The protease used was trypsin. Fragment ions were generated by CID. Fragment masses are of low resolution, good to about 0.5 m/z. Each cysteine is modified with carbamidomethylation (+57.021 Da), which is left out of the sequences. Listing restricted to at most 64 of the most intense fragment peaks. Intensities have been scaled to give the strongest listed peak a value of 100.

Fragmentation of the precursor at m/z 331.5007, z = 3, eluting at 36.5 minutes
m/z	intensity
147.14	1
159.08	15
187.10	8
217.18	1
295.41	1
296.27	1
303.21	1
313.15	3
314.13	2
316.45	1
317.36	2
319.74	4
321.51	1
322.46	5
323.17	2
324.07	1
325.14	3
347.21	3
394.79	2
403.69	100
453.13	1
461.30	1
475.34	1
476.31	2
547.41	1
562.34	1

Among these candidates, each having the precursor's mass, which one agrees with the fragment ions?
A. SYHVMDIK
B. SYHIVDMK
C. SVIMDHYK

Candidate C. Matched fragment ions of the b and y series: 3 for A, 3 for B and 6 for C.

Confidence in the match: 0.99
Annotation: a2 (159.08); b2 (187.10); y5^2 (347.21); y6^2 (403.69)